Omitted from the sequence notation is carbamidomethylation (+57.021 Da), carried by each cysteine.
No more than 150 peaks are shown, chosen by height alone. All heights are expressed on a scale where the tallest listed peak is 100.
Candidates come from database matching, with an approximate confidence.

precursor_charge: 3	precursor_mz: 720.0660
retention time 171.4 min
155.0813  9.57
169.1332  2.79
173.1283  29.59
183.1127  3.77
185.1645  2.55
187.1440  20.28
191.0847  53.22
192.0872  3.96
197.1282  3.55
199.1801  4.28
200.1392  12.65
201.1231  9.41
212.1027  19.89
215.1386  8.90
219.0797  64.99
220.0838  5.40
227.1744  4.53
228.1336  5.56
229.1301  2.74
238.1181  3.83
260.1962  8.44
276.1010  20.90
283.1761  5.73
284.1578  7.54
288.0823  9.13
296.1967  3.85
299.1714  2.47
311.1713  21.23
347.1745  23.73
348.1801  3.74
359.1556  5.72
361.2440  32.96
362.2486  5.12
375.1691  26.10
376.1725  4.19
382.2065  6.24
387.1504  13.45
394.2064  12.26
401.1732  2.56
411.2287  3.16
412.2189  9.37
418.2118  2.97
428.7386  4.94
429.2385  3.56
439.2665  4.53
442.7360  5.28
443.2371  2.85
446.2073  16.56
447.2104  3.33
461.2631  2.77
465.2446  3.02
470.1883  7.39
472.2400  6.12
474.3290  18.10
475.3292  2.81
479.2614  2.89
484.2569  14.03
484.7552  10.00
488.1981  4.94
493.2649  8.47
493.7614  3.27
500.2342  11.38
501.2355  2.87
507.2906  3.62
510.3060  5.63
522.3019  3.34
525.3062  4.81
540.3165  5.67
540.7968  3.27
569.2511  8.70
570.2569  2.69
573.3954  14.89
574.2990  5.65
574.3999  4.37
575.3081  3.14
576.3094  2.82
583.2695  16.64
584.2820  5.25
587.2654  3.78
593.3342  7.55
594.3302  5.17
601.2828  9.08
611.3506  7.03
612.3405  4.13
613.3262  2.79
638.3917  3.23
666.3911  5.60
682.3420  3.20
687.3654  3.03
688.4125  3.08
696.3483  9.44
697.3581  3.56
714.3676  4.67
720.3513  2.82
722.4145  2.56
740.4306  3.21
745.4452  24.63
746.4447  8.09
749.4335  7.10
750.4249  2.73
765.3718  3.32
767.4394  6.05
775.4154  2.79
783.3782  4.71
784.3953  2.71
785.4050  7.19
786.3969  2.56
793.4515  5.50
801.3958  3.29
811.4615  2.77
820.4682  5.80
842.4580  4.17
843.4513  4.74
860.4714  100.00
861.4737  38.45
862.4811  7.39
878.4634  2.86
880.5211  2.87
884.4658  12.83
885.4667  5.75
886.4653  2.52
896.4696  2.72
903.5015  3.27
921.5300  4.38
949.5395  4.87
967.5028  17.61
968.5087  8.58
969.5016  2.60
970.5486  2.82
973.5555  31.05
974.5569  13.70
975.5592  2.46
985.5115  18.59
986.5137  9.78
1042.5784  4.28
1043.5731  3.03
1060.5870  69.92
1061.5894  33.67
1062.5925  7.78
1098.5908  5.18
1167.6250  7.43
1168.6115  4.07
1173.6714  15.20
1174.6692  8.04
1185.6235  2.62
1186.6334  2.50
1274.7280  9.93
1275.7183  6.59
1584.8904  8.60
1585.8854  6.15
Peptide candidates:
1. M[Oxidation]AGVAKPNVTISIN[Deamidated]GDVITIK (confidence 99%)
Mods: oxidation on M1 and deamidation on N14; Formula: C94H164N24O31S; Error: +2.2 ppm; Matched intensity: 77%; Cleavages seen: 15 of 20; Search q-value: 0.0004; Protein: Fatty acid binding protein 4 (LOC100223994, H0ZN48); Protein positions: 33-53; Neutral mass: 2157.176 Da; Residues whose order the peaks leave open: M1-A2, P7-V9, G15-D16, I20-K21
Fragment ions:
155.0813 b(2)-CH4SO
173.1283 internal-VT-CO
183.1127 internal-VT-H2O
187.1440 internal-TI-CO
191.0847 a(2)
192.0872 a(2) iso1
197.1282 internal-TI-H2O
200.1392 internal-AK
201.1231 internal-VT
212.1027 b(3)-CH4SO
215.1386 internal-TI
219.0797 b(2)
220.0838 b(2) iso1
228.1336 internal-AGV
260.1962 y(2)
276.1010 b(3)
288.0823 internal-N[Deamidated]GD
299.1714 internal-AGVA
311.1713 b(4)-CH4SO
347.1745 a(4)
348.1801 a(4) iso1
361.2440 y(3)
362.2486 y(3) iso1
375.1691 b(4)
376.1725 b(4) iso1
382.2065 b(5)-CH4SO
387.1504 internal-N[Deamidated]GDV
412.2189 internal-PNVT
418.2118 a(5)
439.2665 internal-KPNV
442.7360 b(9)(2+)
443.2371 b(9)(2+) iso1
446.2073 b(5)
447.2104 b(5) iso1
474.3290 y(4)
475.3292 y(4) iso1
484.2569 b(10)-H2O(2+)
484.7552 b(10)-H2O(2+) iso1
493.2649 b(10)(2+)
510.3060 b(6)-CH4SO
525.3062 internal-PNVTI
540.7968 b(11)-H2O(2+)
573.3954 y(5)
574.2990 b(6)
574.3999 y(5) iso1
745.4452 y(7)
746.4447 y(7) iso1
784.3953 b(16)-H2O(2+)
820.4682 b(9)-CH4SO
842.4580 y(8)-H2O
843.4513 y(8)-NH3
860.4714 y(8)
861.4737 y(8) iso1
862.4811 y(8) iso2
884.4658 b(9)
885.4667 b(9) iso1
886.4653 b(9) iso2
967.5028 b(10)-H2O
968.5087 b(10)-H2O iso1
970.5486 y(19)(2+)
973.5555 y(9)
974.5569 y(9) iso1
975.5592 y(9) iso2
985.5115 b(10)
986.5137 b(10) iso1
1042.5784 y(10)-H2O
1043.5731 y(10)-H2O iso1
1060.5870 y(10)
1061.5894 y(10) iso1
1062.5925 y(10) iso2
1098.5908 b(11)
1167.6250 b(12)-H2O
1168.6115 b(12)-NH3
1173.6714 y(11)
1174.6692 y(11) iso1
1185.6235 b(12)
1186.6334 b(12) iso1
1274.7280 y(12)
1584.8904 y(15)
1585.8854 y(15) iso1

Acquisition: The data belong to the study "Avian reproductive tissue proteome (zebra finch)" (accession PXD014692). Sample from Taeniopygia guttata. Recorded for this sample: run type: fraction series; extract: RIPA buffer protein extract, SDS-PAGE in-gel tryptic digest. Enzyme: trypsin. Data were collected with HCD fragmentation on Q Exactive.